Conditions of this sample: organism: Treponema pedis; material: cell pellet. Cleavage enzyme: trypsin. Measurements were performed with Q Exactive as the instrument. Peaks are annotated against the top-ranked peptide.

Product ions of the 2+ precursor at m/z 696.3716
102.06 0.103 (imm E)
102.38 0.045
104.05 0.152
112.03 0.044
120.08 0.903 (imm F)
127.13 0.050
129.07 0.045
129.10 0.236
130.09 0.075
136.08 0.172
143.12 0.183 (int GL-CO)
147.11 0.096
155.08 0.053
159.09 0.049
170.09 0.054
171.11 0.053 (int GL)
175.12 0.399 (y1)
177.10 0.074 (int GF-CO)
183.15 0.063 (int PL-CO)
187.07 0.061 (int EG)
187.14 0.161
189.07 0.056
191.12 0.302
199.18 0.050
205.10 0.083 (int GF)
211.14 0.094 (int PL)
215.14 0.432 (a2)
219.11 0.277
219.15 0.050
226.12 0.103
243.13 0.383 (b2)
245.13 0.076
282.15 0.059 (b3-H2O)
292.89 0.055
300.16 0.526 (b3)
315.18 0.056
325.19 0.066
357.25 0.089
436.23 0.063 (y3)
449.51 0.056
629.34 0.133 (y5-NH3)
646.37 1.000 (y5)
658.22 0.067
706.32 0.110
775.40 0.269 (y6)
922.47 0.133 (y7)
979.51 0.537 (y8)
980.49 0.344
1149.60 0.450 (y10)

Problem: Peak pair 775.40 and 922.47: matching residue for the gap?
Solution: The separation is 147.07, consistent with phenylalanine (F) at residue mass 147.07.

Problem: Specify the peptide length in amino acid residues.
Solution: 12 residues.

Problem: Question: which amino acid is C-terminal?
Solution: That is arginine (R).

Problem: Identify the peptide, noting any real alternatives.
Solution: IEGLGFEPLFNR
Confidence: secure, 99%

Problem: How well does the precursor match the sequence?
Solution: The m/z should be 696.3695 in theory, so the error is +3.0 ppm.

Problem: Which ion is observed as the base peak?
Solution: The signal at m/z 646.37 is annotated y5: the last 5 residues (PLFNR), charge 1+.